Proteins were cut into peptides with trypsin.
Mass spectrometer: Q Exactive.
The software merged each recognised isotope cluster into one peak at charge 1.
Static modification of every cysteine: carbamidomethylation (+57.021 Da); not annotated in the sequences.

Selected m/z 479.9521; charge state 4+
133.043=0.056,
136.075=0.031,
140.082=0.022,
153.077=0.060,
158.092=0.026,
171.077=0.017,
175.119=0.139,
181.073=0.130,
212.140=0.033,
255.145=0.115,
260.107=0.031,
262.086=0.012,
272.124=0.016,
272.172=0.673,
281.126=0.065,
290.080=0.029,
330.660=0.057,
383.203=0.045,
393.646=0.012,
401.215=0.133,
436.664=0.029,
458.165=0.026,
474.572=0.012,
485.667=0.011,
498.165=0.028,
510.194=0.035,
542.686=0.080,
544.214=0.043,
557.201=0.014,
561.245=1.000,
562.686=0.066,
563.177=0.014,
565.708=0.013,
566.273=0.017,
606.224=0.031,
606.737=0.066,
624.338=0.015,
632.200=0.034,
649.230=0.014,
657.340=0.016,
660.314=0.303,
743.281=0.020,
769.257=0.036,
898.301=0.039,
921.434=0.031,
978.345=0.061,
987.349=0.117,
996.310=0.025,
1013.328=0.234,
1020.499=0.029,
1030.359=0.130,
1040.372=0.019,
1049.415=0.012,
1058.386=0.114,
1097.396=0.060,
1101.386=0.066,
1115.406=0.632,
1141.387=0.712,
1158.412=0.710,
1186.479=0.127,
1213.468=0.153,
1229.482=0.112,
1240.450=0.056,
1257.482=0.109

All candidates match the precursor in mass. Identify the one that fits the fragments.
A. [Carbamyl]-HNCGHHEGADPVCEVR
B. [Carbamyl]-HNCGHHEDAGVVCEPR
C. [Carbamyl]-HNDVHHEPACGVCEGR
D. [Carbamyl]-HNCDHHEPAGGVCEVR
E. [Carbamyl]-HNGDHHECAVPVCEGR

B, which is [Carbamyl]-HNCGHHEDAGVVCEPR.

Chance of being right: 0.90
Peak annotations: 561.245 -> y4, 1141.387 -> b10-NH3, 1158.412 -> b10, 272.172 -> y2, 660.314 -> y5, 1013.328 -> b8-NH3, 175.119 -> y1, 401.215 -> y3, 1030.359 -> b8, 181.073 -> b1, 255.145 -> y2-NH3, 1229.482 -> a11, 1257.482 -> b11, 542.686 -> b9-NH3++, 1101.386 -> b9, 281.126 -> y4++, 153.077 -> a1, 330.660 -> y5++, 1240.450 -> b11-NH3, 133.043 -> imm(C(cam)), 383.203 -> y3-H2O, 544.214 -> y4-NH3, 898.301 -> b7-NH3, 769.257 -> b6-NH3, 632.200 -> b5-NH3, 260.107 -> internal VC, 290.080 -> internal CE, 158.092 -> y1-NH3, 458.165 -> b7++, 272.124 -> y4-H2O++, 649.230 -> b5, 262.086 -> internal CE-CO, 393.646 -> b6++